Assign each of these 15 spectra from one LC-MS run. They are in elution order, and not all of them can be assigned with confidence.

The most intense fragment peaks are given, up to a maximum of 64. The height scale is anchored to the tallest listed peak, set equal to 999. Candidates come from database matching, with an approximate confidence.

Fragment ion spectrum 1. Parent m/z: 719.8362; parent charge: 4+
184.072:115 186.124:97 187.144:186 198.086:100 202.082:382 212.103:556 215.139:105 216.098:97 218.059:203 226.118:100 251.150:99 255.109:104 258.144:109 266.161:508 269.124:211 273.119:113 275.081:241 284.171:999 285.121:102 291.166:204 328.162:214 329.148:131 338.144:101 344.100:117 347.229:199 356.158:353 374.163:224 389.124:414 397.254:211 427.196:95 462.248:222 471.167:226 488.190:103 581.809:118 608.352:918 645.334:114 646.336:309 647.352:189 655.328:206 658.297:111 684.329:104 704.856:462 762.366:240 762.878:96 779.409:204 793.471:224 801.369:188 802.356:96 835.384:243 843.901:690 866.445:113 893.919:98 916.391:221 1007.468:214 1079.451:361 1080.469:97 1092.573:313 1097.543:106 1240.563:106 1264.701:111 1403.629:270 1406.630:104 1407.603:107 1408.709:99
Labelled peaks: y2 +HK at 284.171, y3 +L at 397.254, y5 +PN at 608.352, y7 +GN at 779.409, y8 +S at 866.445, y15 at 1408.709, y15²⁺ at 704.856, y16²⁺ +N(deam) at 762.366, y17²⁺ +Y at 843.901, y21²⁺ at 1007.468, b4 at 374.163, y2-H2O at 266.161, y17-NH3²⁺ at 835.384, b3-H2O at 269.124, b4-H2O at 356.158, b5-H2O at 427.196, b8-H2O at 684.329, GGS-H2O internal at 184.072, SGA-H2O internal at 198.086, GGS internal at 202.082, SGA internal at 216.098, NSA-H2O internal at 255.109, TGV internal at 258.144, NSA internal at 273.119, C(cam)GG internal at 275.081, GGNV internal at 328.162, C(cam)GGN internal at 389.124, PNLH internal at 462.248
Assignment: ATNSATGVC(cam)GGNVYN(deam)GRGGSGASGNPNLHK selected as M+1
Certainty: strong, 90%
Other possibilities: nothing close
Mods: carbamidomethylation on C9 and deamidation on N15
Formula: C115H183N41O44S
Protein match: U2A'/phosphoprotein 32 family A C-terminal domain-containing protein (LMXM_34_3310, E9B6L0)
Order taken from the database: A1-S4, A5-C9, G10-V13, G16-A22, G24-N25, P26-N27, H29-K30

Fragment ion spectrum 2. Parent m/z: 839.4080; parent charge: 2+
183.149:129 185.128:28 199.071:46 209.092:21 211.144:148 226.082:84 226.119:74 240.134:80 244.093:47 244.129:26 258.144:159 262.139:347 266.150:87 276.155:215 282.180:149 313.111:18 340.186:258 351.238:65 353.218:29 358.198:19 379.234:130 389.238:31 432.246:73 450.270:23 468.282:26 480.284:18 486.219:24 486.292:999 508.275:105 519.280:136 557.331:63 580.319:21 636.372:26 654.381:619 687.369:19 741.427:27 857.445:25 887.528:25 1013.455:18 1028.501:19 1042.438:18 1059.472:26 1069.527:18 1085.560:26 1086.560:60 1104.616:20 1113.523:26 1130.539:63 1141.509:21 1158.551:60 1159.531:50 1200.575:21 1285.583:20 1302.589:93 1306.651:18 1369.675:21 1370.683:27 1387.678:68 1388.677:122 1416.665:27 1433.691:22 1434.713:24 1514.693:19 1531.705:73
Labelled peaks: y2 +DK at 262.139, y4 +GI at 432.246, y5 +S at 519.280, y8 +RLV at 887.528, b2 +EN at 244.093, b9 at 1059.472, b10 +V at 1158.551, b12 +SG at 1302.589, y2-H2O at 244.129, y3-NH3 at 358.198, y10-NH3 at 1086.560, b2-H2O at 226.082, b3-H2O at 313.111, b9-NH3 at 1042.438, b10-NH3 at 1141.509, b12-NH3 at 1285.583, a10 at 1130.539
Assignment: ENSDQTDRLVSGIDK selected as M+1
Certainty: moderate, 65%
Other possibilities: ENSDQ(deam)TDRLVSGIDK (very weak, 35%)
Protein match: Dynein heavy chain (LMXM_13_1650, E9API9)

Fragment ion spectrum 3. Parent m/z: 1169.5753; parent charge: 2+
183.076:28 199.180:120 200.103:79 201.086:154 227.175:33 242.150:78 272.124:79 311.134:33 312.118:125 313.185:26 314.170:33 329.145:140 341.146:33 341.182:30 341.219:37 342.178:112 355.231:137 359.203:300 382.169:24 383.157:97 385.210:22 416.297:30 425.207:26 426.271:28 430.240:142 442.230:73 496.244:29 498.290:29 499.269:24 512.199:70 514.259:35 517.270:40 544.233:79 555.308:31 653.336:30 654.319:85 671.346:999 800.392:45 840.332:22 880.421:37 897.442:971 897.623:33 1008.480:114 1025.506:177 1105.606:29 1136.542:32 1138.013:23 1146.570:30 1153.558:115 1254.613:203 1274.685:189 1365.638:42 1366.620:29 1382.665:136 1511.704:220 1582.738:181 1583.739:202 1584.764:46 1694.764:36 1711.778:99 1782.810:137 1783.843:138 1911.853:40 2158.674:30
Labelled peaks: y3 +PSR at 359.203, y4 +A at 430.240, y5 +S at 517.270, y7 +PG at 671.346, y8 +E at 800.392, y9 +P at 897.442, y10 +Q at 1025.506, y11 +Q at 1153.558, y12 +T at 1254.613, y13 +Q at 1382.665, y14 +E at 1511.704, y15 +A at 1582.738, y16 +E at 1711.778, y17 +A at 1782.810, y18 +E at 1911.853, b2 +LL at 227.175, b3 +Q at 355.231, b4 +A at 426.271, b5 +E at 555.308, y3-NH3 at 342.178, y5-H2O at 499.269, y7-H2O at 653.336, y7-NH3 at 654.319, y9-NH3 at 880.421, y10-NH3 at 1008.480, y11-NH3 at 1136.542, y13-NH3 at 1365.638, y16-NH3 at 1694.764, a2 at 199.180, AE-H2O internal at 183.076, QA internal at 200.103, AE internal at 201.086, LQ internal at 242.150, AEA internal at 272.124, QAE-H2O internal at 311.134, LQA internal at 313.185, QAE internal at 329.145, LQAE internal at 442.230, y15 M+1 at 1583.739
Assignment: LLQAEAEAEQTQQPEPGSAPSR selected as M+1
Certainty: very strong, 99%
Other possibilities: nothing close
Mods: none
Formula: C97H157N29O38
Protein match: Uncharacterized protein (LMXM_29_2390, E9B112)
Order taken from the database: P16-G17, P20-R22

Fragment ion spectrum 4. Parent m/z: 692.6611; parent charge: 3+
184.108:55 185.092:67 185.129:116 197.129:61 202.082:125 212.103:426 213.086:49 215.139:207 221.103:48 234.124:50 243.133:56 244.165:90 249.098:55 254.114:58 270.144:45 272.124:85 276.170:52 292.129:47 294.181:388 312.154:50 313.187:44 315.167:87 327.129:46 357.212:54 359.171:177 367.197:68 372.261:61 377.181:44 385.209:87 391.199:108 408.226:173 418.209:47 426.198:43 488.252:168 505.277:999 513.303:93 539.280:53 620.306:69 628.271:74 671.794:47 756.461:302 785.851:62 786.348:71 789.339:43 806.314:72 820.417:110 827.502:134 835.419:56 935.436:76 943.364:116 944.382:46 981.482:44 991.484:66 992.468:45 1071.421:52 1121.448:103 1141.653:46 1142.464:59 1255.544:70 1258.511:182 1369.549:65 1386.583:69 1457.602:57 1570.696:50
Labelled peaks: y2 +FK at 294.181, y3 +N at 408.226, y4 +P at 505.277, y5 +D at 620.306, y6²⁺ +L at 367.197, y7 +S at 820.417, y8 +D at 935.436, b2 +LA at 185.129, b3 +Q at 313.187, b7 at 835.419, b7²⁺ at 418.209, b11 at 1255.544, b11²⁺ at 628.271, b12²⁺ +S at 671.794, b14 +LD at 1570.696, b14²⁺ at 785.851, y2-H2O at 276.170, y3-NH3 at 391.199, y4-NH3 at 488.252, b9-H2O at 991.484, b9-NH3 at 992.468, PN-CO internal at 184.108, DP-CO internal at 185.092, PN internal at 212.103, DP internal at 213.086, DPN internal at 327.129, PNF internal at 359.171, b14²⁺ M+1 at 786.348
Assignment: LAQHNRDSSMDSLDPNFK selected as M+1
Certainty: very strong, 99%
Other possibilities: nothing close
Mods: none
Formula: C86H135N27O31S
Protein match: Paraflagellar rod component (LMXM_09_1320, E9AMY4)
Order taken from the database: L1-A2, H4-D7, S8-M10, F17-K18

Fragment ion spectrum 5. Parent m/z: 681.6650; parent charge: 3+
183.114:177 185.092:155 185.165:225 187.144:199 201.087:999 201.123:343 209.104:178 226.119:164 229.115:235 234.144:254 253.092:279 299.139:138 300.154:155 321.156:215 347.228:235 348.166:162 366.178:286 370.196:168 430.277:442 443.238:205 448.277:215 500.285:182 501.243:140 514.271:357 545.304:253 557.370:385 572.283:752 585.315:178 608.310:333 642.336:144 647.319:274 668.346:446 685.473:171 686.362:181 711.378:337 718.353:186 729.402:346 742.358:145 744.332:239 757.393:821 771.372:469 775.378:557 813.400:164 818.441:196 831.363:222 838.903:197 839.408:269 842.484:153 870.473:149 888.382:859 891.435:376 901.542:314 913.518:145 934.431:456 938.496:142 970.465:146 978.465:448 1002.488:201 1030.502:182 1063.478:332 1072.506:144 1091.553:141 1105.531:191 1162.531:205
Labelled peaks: y3 +YYR at 501.243, y4 +A at 572.283, y6 +GD at 744.332, y7 +S at 831.363, y8 +G at 888.382, y10 +AL at 1072.506, y15²⁺ at 838.903, b2 +LD at 229.115, b3 +H at 366.178, b8 at 970.465, b15²⁺ at 771.372, b17²⁺ +YY at 934.431, y2-NH3 at 321.156, b3-H2O at 348.166, a2 at 201.123, y15²⁺ M+1 at 839.408
Assignment: LDHAFRTEALGSGDAYYR selected as M+1
Certainty: very strong, 99%
Other possibilities: nothing close
Mods: none
Formula: C90H132N26O29
Protein match: Uncharacterized protein (LMXM_06_0330, E9AKR1)
Order taken from the database: L1-D2, A4-E8, A9-L10, G13-D14

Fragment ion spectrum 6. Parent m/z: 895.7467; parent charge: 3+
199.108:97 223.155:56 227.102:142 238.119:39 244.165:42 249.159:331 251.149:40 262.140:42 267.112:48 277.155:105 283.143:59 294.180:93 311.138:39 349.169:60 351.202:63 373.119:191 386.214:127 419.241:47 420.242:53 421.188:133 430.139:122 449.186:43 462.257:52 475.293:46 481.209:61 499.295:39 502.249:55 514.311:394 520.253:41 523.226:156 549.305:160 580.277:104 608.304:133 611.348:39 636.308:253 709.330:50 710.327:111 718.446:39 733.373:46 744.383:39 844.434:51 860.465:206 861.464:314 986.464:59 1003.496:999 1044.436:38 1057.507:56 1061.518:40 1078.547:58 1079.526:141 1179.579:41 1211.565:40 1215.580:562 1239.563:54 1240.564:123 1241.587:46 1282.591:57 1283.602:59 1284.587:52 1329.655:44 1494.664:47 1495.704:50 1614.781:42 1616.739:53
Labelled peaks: y3 +PNR at 386.214, y4 +K at 514.311, y8 at 1003.496, y8²⁺ at 502.249, y10 +PD at 1215.580, y12²⁺ +HI at 733.373, b4 at 283.143, y8-NH3 at 986.464, PC(cam)D internal at 373.119, GPC(cam)D internal at 430.139
Assignment: AGGPC(cam)DYLGGAAEHIPDPYNDKPNR selected as M+1
Certainty: strong, 90%
Other possibilities: nothing close
Mods: carbamidomethylation on C5
Formula: C115H170N34O39S
Protein match: Uncharacterized protein (LMXM_14_1020, E9APU7)
Order taken from the database: A1-P4, C5-E13, H14-I15, P16-D17, P18-D21, P23-R25

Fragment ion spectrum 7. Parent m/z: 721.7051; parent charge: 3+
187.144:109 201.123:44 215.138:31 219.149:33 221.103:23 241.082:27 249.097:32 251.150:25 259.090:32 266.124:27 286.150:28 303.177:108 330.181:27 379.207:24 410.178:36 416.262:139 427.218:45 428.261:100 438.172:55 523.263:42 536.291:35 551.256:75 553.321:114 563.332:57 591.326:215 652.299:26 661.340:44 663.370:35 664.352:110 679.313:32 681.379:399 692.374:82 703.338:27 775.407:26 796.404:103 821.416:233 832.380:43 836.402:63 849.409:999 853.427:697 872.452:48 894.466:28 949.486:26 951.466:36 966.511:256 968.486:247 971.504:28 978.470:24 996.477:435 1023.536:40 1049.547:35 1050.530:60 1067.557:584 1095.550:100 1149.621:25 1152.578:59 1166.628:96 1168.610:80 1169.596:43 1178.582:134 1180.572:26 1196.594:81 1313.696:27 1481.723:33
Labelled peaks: y2 +QR at 303.177, y3 +L at 416.262, y4 +H at 553.321, y5 +Q at 681.379, y6 +D at 796.404, y7 +G at 853.427, y7²⁺ at 427.218, y8 +I at 966.511, y9 +T at 1067.557, y10 +V at 1166.628, y11 +F at 1313.696, b4 at 428.261, b5 +Y at 591.326, b7 +EE at 849.409, b8 +F at 996.477, b9 +V at 1095.550, b10 +T at 1196.594, b13 +IGD at 1481.723, y2-NH3 at 286.150, y4-NH3 at 536.291, y5-NH3 at 664.352, y7-NH3 at 836.402, y8-NH3 at 949.486, y9-H2O at 1049.547, y9-NH3 at 1050.530, b6-NH3 at 703.338, b7-NH3 at 832.380, b8-H2O at 978.470, b10-H2O at 1178.582, a5 at 563.332, a7 at 821.416, a8 at 968.486, TI-CO internal at 187.144, VT internal at 201.123, TI internal at 215.138, EE-H2O internal at 241.082, HL internal at 251.150, EE internal at 259.090, QH internal at 266.124, QHL internal at 379.207, GDQH internal at 438.172
Assignment: RVTAYEEFVTIGDQHLQR selected as M+1
Certainty: very strong, 99%
Other possibilities: nothing close
Mods: none
Formula: C95H148N28O30
Protein match: Paraflagellar rod component (LMXM_09_1320, E9AMY4)
Order taken from the database: R1-A4, Q17-R18

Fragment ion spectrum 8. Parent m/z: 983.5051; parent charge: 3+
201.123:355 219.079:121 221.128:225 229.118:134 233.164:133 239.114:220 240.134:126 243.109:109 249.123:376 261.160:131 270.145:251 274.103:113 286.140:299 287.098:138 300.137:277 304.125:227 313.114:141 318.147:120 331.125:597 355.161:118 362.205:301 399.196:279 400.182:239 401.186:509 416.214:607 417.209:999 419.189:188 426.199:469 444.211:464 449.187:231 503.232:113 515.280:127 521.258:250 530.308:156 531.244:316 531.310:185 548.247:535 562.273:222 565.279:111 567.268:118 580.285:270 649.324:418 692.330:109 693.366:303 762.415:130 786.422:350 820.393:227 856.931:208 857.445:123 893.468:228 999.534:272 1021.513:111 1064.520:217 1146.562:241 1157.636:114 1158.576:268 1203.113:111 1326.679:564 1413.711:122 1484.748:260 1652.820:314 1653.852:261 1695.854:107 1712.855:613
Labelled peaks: y5 at 649.324, y6 +I at 762.415, y7 +M at 893.468, y8 +Q at 1021.513, y9 +H at 1158.576, y14 at 1712.855, y14²⁺ at 856.931, y20²⁺ at 1146.562, y21²⁺ +L at 1203.113, b3 +SAD at 274.103, b4 +G at 331.125, b5 +I at 444.211, y11-H2O²⁺ at 692.330, b4-H2O at 313.114, b5-H2O at 426.199, a5 at 416.214, GAN internal at 243.109, DGI internal at 286.140, IC(cam)QT internal at 503.232
Assignment: SADGIVLGANVTHPLTQDHQMIC(cam)QTLK selected as M+1
Certainty: strong, 90%
Other possibilities: nothing close
Mods: carbamidomethylation on C23
Formula: C125H207N37O41S2
Protein match: Mitotubule-associated protein Gb4 (LMXM_26_1950, E9AYH5)
Order taken from the database: S1-D3, G8-H13, P14-D18, C23-K27

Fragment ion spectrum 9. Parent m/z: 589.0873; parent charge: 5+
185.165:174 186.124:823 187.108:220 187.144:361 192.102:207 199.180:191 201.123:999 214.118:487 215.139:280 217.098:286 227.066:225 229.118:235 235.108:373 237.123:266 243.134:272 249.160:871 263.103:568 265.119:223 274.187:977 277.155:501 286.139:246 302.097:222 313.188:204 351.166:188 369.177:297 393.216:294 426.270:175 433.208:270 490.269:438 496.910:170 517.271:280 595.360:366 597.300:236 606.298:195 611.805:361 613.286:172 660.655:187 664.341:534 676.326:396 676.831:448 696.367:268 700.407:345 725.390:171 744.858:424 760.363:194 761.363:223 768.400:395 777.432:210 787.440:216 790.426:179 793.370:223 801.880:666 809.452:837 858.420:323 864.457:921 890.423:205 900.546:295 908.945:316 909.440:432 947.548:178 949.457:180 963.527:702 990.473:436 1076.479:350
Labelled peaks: y2 +VR at 274.187, y6²⁺ at 393.216, y9²⁺ +YHH at 611.805, y10²⁺ +E at 676.326, y11²⁺ +H at 744.858, y11³⁺ at 496.910, y12²⁺ +N at 801.880, y13²⁺ +I at 858.420, y14²⁺ +T at 908.945, y14³⁺ at 606.298, y15²⁺ +Y at 990.473, y15³⁺ at 660.655, b4 at 433.208, y6-NH3 at 768.400, y12-NH3²⁺ at 793.370, DGI internal at 286.139, EDG internal at 302.097, y10²⁺ M+1 at 676.831, y14²⁺ M+1 at 909.440
Assignment: AVFDIEDGIYTINHEYHHPREEVR selected as M+2
Certainty: strong, 90%
Other possibilities: nothing close
Mods: none
Formula: C131H191N37O41
Protein match: Uncharacterized protein (LMXM_28_0740, E9AZN6)
Order taken from the database: A1-D4, I5-I9, Y16-H18, P19-E22, V23-R24

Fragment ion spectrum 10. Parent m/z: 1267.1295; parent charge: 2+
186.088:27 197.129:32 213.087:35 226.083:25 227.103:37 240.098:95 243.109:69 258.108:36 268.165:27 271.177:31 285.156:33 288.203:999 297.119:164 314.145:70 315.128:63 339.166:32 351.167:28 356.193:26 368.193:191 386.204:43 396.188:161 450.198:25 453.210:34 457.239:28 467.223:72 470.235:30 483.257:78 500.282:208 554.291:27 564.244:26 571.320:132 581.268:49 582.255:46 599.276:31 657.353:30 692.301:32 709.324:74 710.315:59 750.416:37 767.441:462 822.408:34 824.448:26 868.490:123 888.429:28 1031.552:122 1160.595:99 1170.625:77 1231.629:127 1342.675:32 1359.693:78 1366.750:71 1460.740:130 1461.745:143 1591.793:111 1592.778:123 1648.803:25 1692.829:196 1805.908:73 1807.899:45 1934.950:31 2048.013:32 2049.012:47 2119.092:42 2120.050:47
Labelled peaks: y2 +IR at 288.203, y4 +PD at 500.282, y5 +A at 571.320, y7 +PV at 767.441, y8 +T at 868.490, y9 +Y at 1031.552, y10 +E at 1160.595, y11 +A at 1231.629, y12 +Q at 1359.693, y13 +T at 1460.740, y15 +TM at 1692.829, y16 +L at 1805.908, y18 +NQ at 2048.013, b2 +EQ at 258.108, b3 +G at 315.128, b6 +VAN at 599.276, y2-NH3 at 271.177, y3-NH3 at 386.204, y4-NH3 at 483.257, y5-NH3 at 554.291, y7-NH3 at 750.416, y12-NH3 at 1342.675, b2-H2O at 240.098, b3-H2O at 297.119, b4-H2O at 396.188, b5-H2O at 467.223, b6-H2O at 581.268, b6-NH3 at 582.255, b7-H2O at 709.324, b7-NH3 at 710.315, b8-H2O at 822.408, QG internal at 186.088, PV internal at 197.129, PD internal at 213.087, NQ internal at 243.109, PVA internal at 268.165, QGV internal at 285.156, ANQ internal at 314.145, NQL internal at 356.193, NQLT internal at 457.239, y13 M+1 at 1461.745, y18 M+1 at 2049.012
Assignment: EQGVANQLTMTQAEYTPVAPDIR selected as M+1
Certainty: very strong, 99%
Other possibilities: nothing close
Mods: none
Formula: C108H174N30O38S
Protein match: P27 protein (LMXM_32_1070, E9B3U1)
Order taken from the database: E1-Q2, V4-A5, T9-M10, P17-V18, P20-D21, I22-R23

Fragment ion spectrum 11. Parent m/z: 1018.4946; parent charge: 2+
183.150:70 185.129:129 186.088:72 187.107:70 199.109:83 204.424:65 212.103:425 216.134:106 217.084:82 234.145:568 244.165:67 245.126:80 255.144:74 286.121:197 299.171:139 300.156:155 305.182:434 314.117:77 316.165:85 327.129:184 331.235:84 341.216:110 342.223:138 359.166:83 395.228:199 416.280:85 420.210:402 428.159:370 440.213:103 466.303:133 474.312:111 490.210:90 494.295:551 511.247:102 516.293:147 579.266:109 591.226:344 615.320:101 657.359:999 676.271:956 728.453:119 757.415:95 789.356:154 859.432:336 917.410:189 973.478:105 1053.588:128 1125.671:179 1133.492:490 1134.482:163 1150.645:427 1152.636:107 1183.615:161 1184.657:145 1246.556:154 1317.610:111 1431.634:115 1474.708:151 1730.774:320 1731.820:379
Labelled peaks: y2 +SK at 234.145, y3 +A at 305.182, y4 +D at 420.210, b3 +SRD at 359.166, b4 +M at 490.210, b6 +AD at 676.271, b7 +L at 789.356, b8 +Q at 917.410, b10 +SE at 1133.492, b11 +L at 1246.556, b12 +A at 1317.610, b13 +N at 1431.634, b16 +ALD at 1730.774, y2-H2O at 216.134, LAN internal at 299.171, ADL internal at 300.156
Assignment: SRDMADLQSELANALDASK selected as M+1
Certainty: very strong, 99%
Other possibilities: nothing close
Mods: none
Formula: C82H139N25O33S
Protein match: Flagellar attachment zone protein (LMXM_33_0680, E9B4N7)
Order taken from the database: S1-D3, A5-D6, S9-E10, A14-L15, S18-K19

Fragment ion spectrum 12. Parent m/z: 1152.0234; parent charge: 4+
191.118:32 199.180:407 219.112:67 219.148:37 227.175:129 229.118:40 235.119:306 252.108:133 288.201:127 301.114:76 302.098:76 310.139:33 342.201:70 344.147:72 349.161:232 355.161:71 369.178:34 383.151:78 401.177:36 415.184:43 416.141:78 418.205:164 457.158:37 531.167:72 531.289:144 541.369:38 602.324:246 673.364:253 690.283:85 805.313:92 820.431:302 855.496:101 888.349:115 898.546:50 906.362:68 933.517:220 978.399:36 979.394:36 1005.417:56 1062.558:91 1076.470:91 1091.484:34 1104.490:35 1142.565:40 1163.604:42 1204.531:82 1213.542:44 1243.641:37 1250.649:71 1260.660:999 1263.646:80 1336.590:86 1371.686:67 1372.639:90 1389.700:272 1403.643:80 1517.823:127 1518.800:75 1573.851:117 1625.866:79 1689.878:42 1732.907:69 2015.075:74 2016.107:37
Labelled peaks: y3 +NER at 418.205, y4 +I at 531.289, y5 +A at 602.324, y6 +A at 673.364, y7 +F at 820.431, y8 +L at 933.517, y9 +E at 1062.558, y10 +T at 1163.604, y11 +P at 1260.660, y12 +E at 1389.700, y20²⁺ at 1213.542, y22²⁺ +FV at 1336.590, b2 +IL at 227.175, b3 +D at 342.201, y3-NH3 at 401.177, y11-NH3 at 1243.641, y12-H2O at 1371.686, y20-H2O²⁺ at 1204.531, a2 at 199.180, AF-CO internal at 191.118, AF internal at 219.112, LD internal at 229.118, PH internal at 235.119, HN internal at 252.108, DAN internal at 301.114, DDA internal at 302.098, LDD internal at 344.147, PHN internal at 349.161, LDDA internal at 415.184, DDAN internal at 416.141, PEDD internal at 457.158, PHNPED internal at 690.283
Assignment: ILDDANDVPHNPEDDTVAFVEEC(cam)C(cam)DNTKEPTELFAAINER selected as M+2
Certainty: moderate, 75%
Other possibilities: ILDDAN(deam)DVPHNPEDDTVAFVEEC(cam)C(cam)DNTKEPTELFAAINER selected as M+1 (very weak, 5%)
Protein match: Phosphodiesterase (LMXM_15_1481, E9AQE5)

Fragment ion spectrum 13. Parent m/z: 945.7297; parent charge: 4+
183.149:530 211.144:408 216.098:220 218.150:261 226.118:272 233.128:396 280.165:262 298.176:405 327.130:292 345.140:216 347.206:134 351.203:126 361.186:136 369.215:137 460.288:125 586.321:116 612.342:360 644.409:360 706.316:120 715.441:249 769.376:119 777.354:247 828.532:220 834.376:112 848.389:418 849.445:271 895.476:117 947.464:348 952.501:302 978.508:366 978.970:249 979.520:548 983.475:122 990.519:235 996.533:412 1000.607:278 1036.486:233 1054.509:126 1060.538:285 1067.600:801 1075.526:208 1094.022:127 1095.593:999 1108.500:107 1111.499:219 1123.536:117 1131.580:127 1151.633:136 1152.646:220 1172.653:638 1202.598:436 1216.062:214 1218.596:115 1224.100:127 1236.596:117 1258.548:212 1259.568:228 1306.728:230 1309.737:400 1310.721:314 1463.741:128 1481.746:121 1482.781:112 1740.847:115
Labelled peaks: y3 +TAR at 347.206, y4 +L at 460.288, y6 +AL at 644.409, y7 +A at 715.441, y8 +L at 828.532, y10 +TA at 1000.607, y12 +GD at 1172.653, y13 +H at 1309.737, y15 +GD at 1481.746, y18 +GSD at 1740.847, y20²⁺ +DT at 978.970, y26²⁺ at 1236.596, b5 at 612.342, b7 +PW at 895.476, b8 +T at 996.533, b9 +V at 1095.593, y15-H2O at 1463.741, b8-H2O at 978.508, a9 at 1067.600, TVP-H2O internal at 280.165, TVP internal at 298.176, GTAD internal at 345.140, PLSA internal at 369.215, b8-H2O M+1 at 979.520
Assignment: VLRDQPWTVPLSAQGTADTGSDGDHGDTALAALLTAR selected as M+3
Certainty: strong, 90%
Other possibilities: nothing close
Mods: none
Formula: C161H258N48O57
Protein match: Uncharacterized protein (LMXM_04_0550, E9AK37)
Order taken from the database: V1-Q5, P6-W7, P10-L11, S12-A17, D18-T19, G20-D22, G23-D24, G26-D27, T28-A29, A32-L33, T35-R37

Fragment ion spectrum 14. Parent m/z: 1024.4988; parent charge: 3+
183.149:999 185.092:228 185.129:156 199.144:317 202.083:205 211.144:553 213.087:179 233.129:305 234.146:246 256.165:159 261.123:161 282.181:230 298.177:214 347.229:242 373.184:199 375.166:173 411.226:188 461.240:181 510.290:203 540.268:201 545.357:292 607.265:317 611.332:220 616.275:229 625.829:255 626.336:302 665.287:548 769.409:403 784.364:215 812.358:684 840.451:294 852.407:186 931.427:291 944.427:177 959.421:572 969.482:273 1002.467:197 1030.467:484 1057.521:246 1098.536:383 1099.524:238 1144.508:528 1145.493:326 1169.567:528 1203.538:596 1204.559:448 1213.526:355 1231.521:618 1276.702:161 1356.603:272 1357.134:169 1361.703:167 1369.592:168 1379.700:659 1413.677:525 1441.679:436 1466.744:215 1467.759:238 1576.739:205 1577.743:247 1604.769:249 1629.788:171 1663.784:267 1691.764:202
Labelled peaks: y2 +SK at 234.146, y3 +L at 347.229, y4 +Y at 510.290, y5 +T at 611.332, y7 +GT at 769.409, y8 +A at 840.451, y9 +E at 969.482, y10 +E at 1098.536, y11 +A at 1169.567, y13 +PI at 1379.700, y14 +S at 1466.744, y15 +Y at 1629.788, b3 +RSE at 373.184, b5 +YE at 665.287, b6 +F at 812.358, b7 +F at 959.421, b8 +A at 1030.467, b9 +N at 1144.508, b10 +S at 1231.521, b10²⁺ at 616.275, b12 +PI at 1441.679, b13 +Y at 1604.769, b14 +S at 1691.764, y13-H2O at 1361.703, b10-H2O at 1213.526, b10-H2O²⁺ at 607.265, a6 at 784.364, a7 at 931.427, a8 at 1002.467, a10 at 1203.538, a12 at 1413.677, a13 at 1576.739, a14 at 1663.784, PI-CO internal at 183.149, SP internal at 185.092, IA internal at 185.129, NS internal at 202.083, PI internal at 211.144, PIA internal at 282.181, SPI internal at 298.177, PIAE internal at 411.226, SPIY internal at 461.240, PIAEE internal at 540.268, y14 M+1 at 1467.759, a13 M+1 at 1577.743
Assignment: RSEYEFFANSPIYSPIAEEAGTTYLSK selected as M+1
Certainty: very strong, 99%
Other possibilities: nothing close
Mods: none
Formula: C140H204N32O46
Protein match: GTP-binding protein (LMXM_08_29_2200, E9ALK3)
Order taken from the database: R1-E3, Y4-E5, P11-I12, P15-I16, G21-T22, S26-K27

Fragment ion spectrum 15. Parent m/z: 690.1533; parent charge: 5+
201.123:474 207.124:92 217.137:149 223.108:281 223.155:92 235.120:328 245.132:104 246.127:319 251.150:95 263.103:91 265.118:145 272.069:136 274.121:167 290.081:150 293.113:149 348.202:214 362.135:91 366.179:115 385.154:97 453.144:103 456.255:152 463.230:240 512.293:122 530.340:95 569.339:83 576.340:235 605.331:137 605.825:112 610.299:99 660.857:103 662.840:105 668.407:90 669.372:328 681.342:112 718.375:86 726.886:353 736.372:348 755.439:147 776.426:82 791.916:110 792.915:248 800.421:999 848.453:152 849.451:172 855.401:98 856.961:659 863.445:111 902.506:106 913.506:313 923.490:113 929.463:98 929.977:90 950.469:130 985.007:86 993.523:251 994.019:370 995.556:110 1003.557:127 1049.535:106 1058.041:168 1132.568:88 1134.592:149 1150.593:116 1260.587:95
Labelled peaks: y4 at 530.340, y9²⁺ at 576.340, y11²⁺ +AD at 669.372, y12²⁺ +D at 726.886, y13²⁺ +F at 800.421, y14²⁺ +L at 856.961, y15²⁺ +L at 913.506, y16²⁺ +C(cam) at 993.523, y17²⁺ +E at 1058.041, b2 +TV at 201.123, b7 at 776.426, b8 +F at 923.490, y11-NH3²⁺ at 660.857, y12-NH3²⁺ at 718.375, y14-NH3²⁺ at 848.453, y16-NH3²⁺ at 985.007, y17-NH3²⁺ at 1049.535, b11-H2O at 1150.593, PH-CO internal at 207.124, HI-CO internal at 223.155, PH internal at 235.120, C(cam)L-CO internal at 246.127, HI internal at 251.150, DF internal at 263.103, YE-CO internal at 265.118, EC(cam)-H2O internal at 272.069, C(cam)L internal at 274.121, EC(cam) internal at 290.081, YE internal at 293.113, LPH internal at 348.202, HID internal at 366.179, YEC(cam) internal at 453.144, ADRL internal at 456.255, PHID internal at 463.230, PHIDF internal at 610.299, y16²⁺ M+1 at 994.019
Assignment: TVLPHIDFASSYEC(cam)LLFDADRLNTHLNRK selected as M+1
Certainty: strong, 90%
Other possibilities: nothing close
Mods: carbamidomethylation on C14
Formula: C153H237N43O46S
Protein match: Cytochrome c oxidase subunit IV (LMXM_12_0670, E9ANZ4)
Order taken from the database: T1-V2, L3-D7, A9-Y12, A19-D20, R21-H25, L26-K29

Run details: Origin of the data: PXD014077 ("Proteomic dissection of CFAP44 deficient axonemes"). The material is from Leishmania mexicana MHOM/GT/2001/U1103. Conditions of this sample: strain: MHOM/GT/2001/U1103 Cas9 T7; material: flagellar skeletons (axonemes) of promastigotes; genotype: parental (Cas9 T7); extract: detergent- and salt-insoluble flagellar skeleton fraction. The digest was prepared with trypsin. Spectra were acquired by HCD fragmentation; the instrument was Q Exactive.